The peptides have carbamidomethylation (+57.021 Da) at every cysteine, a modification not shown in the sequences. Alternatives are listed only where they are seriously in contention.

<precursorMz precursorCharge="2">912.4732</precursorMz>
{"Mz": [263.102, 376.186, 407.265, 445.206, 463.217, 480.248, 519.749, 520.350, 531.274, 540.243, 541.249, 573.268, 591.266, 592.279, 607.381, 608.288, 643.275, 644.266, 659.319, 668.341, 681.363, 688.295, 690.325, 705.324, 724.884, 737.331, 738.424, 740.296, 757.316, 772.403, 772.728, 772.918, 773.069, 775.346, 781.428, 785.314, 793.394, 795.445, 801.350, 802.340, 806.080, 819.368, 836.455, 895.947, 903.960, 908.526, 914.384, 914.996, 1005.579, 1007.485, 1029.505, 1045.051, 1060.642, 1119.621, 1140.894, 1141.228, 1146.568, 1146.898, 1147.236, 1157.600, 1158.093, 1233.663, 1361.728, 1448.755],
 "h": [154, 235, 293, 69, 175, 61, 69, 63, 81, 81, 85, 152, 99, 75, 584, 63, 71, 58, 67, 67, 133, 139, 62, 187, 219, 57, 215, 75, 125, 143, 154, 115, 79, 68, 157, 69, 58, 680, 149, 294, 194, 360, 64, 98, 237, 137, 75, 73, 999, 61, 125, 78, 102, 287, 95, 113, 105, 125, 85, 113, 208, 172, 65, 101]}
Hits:
* FDLSQNNPLGMSIFLK (0.99)
Modified residues: none
Chemical formula: C83H130N20O24S
Monoisotopic mass: 1822.9288 Da
Share of listed intensity explained: 67%
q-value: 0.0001
Precursor neutral mass: 1822.932 Da
Assigned peaks:
* 407.27 = y3
* 520.35 = y4
* 607.38 = y5
* 738.42 = y6
* 795.45 = y7
* 908.53 = y8
* 1005.58 = y9
* 1119.62 = y10
* 1233.66 = y11
* 1361.73 = y12
* 681.36 = y12^2
* 1448.76 = y13
* 724.88 = y13^2
* 781.43 = y14^2
* 263.10 = b2
* 376.19 = b3
* 463.22 = b4
* 591.27 = b5
* 705.32 = b6
* 819.37 = b7
* 1029.51 = b9
* 772.92 = y14-17^2
* 445.21 = b4-18
* 573.27 = b5-18
* 688.30 = b6-17
* 801.35 = b7-18
* 802.34 = b7-17
* 903.96 = precursor-17^2

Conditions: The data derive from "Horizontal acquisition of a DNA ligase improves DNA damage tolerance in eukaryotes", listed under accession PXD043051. Sampled organism(s): Adineta vaga. The sample: material: whole animal soluble protein extract. Digested with trypsin. The peptides were measured on timsTOF Pro.